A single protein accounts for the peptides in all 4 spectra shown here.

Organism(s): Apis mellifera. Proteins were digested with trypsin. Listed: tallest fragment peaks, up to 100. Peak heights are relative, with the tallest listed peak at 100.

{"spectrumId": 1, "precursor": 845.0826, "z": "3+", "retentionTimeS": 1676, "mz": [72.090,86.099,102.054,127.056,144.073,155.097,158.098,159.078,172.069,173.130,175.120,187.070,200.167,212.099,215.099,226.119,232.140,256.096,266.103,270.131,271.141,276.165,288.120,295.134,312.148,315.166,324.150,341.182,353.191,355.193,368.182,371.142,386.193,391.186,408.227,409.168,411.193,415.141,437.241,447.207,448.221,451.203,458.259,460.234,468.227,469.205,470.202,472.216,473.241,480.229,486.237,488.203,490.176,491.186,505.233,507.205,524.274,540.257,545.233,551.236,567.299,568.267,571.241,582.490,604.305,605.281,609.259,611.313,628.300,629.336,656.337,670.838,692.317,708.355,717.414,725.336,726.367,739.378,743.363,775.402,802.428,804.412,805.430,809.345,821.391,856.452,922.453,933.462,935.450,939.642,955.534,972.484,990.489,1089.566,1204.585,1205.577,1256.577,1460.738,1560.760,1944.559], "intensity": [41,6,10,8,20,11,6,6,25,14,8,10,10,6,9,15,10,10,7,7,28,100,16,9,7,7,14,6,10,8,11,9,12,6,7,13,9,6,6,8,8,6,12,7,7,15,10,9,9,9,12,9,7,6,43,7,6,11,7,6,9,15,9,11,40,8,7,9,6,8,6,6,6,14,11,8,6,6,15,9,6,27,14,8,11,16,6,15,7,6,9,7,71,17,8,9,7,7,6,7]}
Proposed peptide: NGVSGAVASLVTGESDVGESLVNDTR (confidence 99%)
Peak annotations: immonium L/I at 86.099 | immonium E at 102.054 | a2 at 144.073 | y1-NH3 at 158.098 | int. AS at 159.078 | b2 at 172.069 | y1 at 175.120 | int. GE at 187.070 | int. DV at 215.099 | b3 at 271.141 | y2 at 276.165 | int. TGE at 288.120 | int. VSGA at 315.166 | y3 at 391.186 | b6-H2O at 468.227 | b6-NH3 at 469.205 | b6 at 486.237 | y4-NH3 at 488.203 | y4 at 505.233 | b7-H2O at 567.299 | b7-NH3 at 568.267 | y5 at 604.305 | b8 at 656.337 | y6 at 717.414 | b9-H2O at 725.336 | b9-NH3 at 726.367 | b9 at 743.363 | y7 at 804.412 | b10 at 856.452 | y8 at 933.462 | b11 at 955.534 | y9-H2O at 972.484 | y9 at 990.489 | y10 at 1089.566 | y11 at 1204.585 | y11 iso1 at 1205.577 | y15-H2O at 1560.760

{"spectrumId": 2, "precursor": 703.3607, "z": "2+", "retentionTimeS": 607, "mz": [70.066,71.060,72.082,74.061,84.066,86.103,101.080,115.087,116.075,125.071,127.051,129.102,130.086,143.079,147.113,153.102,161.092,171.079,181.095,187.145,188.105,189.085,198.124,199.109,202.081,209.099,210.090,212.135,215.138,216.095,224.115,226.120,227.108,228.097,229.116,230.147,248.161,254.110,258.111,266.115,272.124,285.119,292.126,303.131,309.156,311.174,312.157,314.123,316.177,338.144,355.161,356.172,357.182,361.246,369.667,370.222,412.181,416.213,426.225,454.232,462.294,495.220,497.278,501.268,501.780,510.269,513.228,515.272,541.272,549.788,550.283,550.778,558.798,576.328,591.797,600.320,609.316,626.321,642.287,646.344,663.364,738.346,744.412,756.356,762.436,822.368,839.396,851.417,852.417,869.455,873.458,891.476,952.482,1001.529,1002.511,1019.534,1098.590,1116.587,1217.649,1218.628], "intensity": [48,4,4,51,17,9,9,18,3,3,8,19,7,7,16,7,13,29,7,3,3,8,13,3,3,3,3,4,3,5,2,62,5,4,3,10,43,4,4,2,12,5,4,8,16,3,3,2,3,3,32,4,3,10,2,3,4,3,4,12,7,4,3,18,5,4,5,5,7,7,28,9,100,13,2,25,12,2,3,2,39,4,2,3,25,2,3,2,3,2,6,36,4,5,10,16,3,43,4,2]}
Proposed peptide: TSTPQEVSNTITK (confidence 99%)
Peak annotations: immonium P at 70.066 | immonium V at 72.082 | a1 at 74.061 | y1-H2O at 129.102 | y1-NH3 at 130.086 | y1 at 147.113 | a2 at 161.092 | b2-H2O at 171.079 | int. TP-H2O at 181.095 | int. TI-CO at 187.145 | int. NT-CO at 188.105 | b2 at 189.085 | int. PQ-CO at 198.124 | int. TP at 199.109 | int. SN at 202.081 | int. TI at 215.138 | int. NT at 216.095 | int. PQ at 226.120 | int. EV at 229.116 | y2-H2O at 230.147 | y2 at 248.161 | int. QE at 258.111 | b3-H2O at 272.124 | int. SNT-H2O at 285.119 | int. SNT at 303.131 | int. PQE at 355.161 | int. QEV at 357.182 | y3 at 361.246 | int. SNTI at 416.213 | int. PQEV at 454.232 | y4 at 462.294 | y9-H2O++ at 501.268 | y9++ at 510.269 | y10-H2O++ at 549.788 | y10-NH3++ at 550.283 | y10-NH3++ iso1 at 550.778 | y10++ at 558.798 | y5 at 576.328 | y11-H2O++ at 600.320 | y11++ at 609.316 | y6-NH3 at 646.344 | y6 at 663.364 | y7-H2O at 744.412 | y7 at 762.436 | y8-H2O at 873.458 | y8 at 891.476 | y9-H2O at 1001.529 | y9-NH3 at 1002.511 | y9 at 1019.534 | y10-H2O at 1098.590 | y10 at 1116.587 | y11 at 1217.649

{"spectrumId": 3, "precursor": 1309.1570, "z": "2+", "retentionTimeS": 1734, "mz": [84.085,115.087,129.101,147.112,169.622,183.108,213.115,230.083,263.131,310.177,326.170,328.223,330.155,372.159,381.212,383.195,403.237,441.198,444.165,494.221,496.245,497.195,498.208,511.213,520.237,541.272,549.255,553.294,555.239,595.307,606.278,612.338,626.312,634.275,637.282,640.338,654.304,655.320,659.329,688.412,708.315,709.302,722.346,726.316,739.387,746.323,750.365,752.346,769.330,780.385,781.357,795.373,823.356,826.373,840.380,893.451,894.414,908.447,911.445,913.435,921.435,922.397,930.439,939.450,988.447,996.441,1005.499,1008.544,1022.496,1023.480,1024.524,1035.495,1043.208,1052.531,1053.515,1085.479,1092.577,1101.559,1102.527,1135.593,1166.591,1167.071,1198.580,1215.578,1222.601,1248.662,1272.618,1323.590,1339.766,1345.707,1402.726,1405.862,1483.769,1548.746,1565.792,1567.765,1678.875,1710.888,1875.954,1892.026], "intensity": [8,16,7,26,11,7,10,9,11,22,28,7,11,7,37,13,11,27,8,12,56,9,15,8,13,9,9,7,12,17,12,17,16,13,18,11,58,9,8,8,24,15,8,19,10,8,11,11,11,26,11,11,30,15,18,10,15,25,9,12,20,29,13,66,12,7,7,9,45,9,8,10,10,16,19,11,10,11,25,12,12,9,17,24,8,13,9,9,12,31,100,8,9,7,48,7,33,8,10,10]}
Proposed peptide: IGDPLDDNVLYGPLLNQNAVDAYK (confidence 99%)
Peak annotations: y1-H2O at 129.101 | y1 at 147.112 | y2 at 310.177 | int. DPL at 326.170 | y3 at 381.212 | b4 at 383.195 | int. DPLD at 441.198 | int. DDNV at 444.165 | y4 at 496.245 | int. PLDDN at 555.239 | y5 at 595.307 | int. PLDDNV at 654.304 | b7-H2O at 708.315 | b7 at 726.316 | y7 at 780.385 | b8-NH3 at 823.356 | b8 at 840.380 | y8 at 908.447 | a9 at 911.445 | b9-H2O at 921.435 | b9-NH3 at 922.397 | b9 at 939.450 | y9 at 1022.496 | a10 at 1024.524 | b10-NH3 at 1035.495 | b10 at 1052.531 | y10 at 1135.593 | y21++ at 1166.591 | b11-NH3 at 1198.580 | b11 at 1215.578 | y11 at 1248.662 | b12 at 1272.618 | y12 at 1345.707 | y13 at 1402.726 | y14-NH3 at 1548.746 | y14 at 1565.792 | y15 at 1678.875 | y17 at 1892.026

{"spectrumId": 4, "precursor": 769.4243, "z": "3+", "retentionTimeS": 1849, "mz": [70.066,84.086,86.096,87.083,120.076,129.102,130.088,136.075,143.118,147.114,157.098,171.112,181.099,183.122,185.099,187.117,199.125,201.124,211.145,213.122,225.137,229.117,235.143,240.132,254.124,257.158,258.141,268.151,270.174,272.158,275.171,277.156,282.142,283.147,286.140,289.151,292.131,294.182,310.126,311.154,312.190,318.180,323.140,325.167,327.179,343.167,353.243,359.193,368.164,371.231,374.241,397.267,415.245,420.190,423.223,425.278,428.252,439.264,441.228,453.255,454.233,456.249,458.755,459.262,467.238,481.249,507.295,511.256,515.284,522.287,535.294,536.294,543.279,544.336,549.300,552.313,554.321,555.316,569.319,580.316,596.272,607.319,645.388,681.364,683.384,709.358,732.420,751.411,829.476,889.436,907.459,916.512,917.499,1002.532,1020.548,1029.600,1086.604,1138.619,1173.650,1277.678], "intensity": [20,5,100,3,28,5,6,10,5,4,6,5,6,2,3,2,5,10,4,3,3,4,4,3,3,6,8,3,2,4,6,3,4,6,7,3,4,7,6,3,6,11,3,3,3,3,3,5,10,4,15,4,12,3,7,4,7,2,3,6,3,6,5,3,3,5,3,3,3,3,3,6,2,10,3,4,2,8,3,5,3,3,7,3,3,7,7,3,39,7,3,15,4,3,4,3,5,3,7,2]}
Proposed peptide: LGFYVEPTLISGLSPSTGIVQK (confidence 99%)
Peak annotations: immonium P at 70.066 | immonium L/I at 86.096 | y1-H2O at 129.102 | y1-NH3 at 130.088 | immonium Y at 136.075 | a2 at 143.118 | y1 at 147.114 | b2 at 171.112 | int. IS at 201.124 | int. VE at 229.117 | y2-H2O at 257.158 | y2-NH3 at 258.141 | int. TGI at 272.158 | y2 at 275.171 | int. PST at 286.140 | int. PTL-H2O at 294.182 | int. PTL at 312.190 | b3 at 318.180 | int. PSTG at 343.167 | int. STGI at 359.193 | int. GFY at 368.164 | int. LISG at 371.231 | y3 at 374.241 | y8++ at 415.245 | int. PTLI at 425.278 | int. EPTL at 441.228 | a4 at 453.255 | int. PSTGI at 456.249 | y9++ at 458.755 | y9++ iso1 at 459.262 | b4 at 481.249 | y10++ at 515.284 | y11-NH3++ at 535.294 | y5 at 544.336 | a5 at 552.313 | int. PSTGIV at 555.316 | b5 at 580.316 | y6 at 645.388 | a6 at 681.364 | b6 at 709.358 | y7 at 732.420 | y8 at 829.476 | b8-H2O at 889.436 | b8 at 907.459 | y9 at 916.512 | b9-H2O at 1002.532 | b9 at 1020.548 | y10 at 1029.600 | y11 at 1086.604 | y12 at 1173.650 | b12 at 1277.678

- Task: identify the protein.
  aldehyde dehydrogenase (NAD(+)) (411140, A0A7M7R8K7).

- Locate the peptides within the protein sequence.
  TSTPQEVSNTITK (68-80), NGVSGAVASLVTGESDVGESLVNDTR (227-252), IGDPLDDNVLYGPLLNQNAVDAYK (347-370), LGFYVEPTLISGLSPSTGIVQK (393-414).

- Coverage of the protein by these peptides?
  85 out of 527 residues (16%).